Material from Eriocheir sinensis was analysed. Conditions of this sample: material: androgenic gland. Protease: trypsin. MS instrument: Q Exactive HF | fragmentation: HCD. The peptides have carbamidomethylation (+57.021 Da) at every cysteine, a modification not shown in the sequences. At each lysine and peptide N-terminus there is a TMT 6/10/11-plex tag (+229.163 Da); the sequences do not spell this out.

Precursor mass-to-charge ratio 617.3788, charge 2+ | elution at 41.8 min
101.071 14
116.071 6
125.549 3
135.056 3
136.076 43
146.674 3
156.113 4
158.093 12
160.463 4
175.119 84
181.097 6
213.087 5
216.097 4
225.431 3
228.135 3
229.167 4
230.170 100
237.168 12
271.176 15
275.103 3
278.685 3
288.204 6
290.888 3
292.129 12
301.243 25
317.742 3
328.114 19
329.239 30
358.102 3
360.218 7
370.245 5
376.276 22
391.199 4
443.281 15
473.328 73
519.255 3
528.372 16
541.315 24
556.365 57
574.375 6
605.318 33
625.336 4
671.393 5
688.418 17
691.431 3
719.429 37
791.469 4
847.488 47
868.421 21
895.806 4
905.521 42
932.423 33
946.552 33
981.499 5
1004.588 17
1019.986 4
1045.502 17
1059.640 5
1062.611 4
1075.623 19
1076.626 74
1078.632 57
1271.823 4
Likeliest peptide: VGGIYQVIR, 99%
Elemental formula: C54[13C]4H97N14[15N]O14; Mass error: -1.1 ppm; Cleavages seen: 7 of 8; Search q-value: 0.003; Source protein: Glycogen [starch] synthase (A0A6S4HKC6); Location: 44-52; Order not shown by the fragments: none
Fragment matches: whole tag at 230.17, y1 at 175.12, b4 at 556.37, b6 at 847.49, Imm-Y at 136.08, y8 at 905.52, b5 at 719.43, b7 at 946.55, b1 at 329.24, a1 at 301.24, a4 at 528.37, y2-17 at 271.18, b3 at 443.28, Imm-Q at 101.07, y1-17 at 158.09, y2 at 288.20, b8 at 1059.64, y3-17 at 370.25, int. YQV at 391.20, a5 at 691.43, int. GGI at 228.14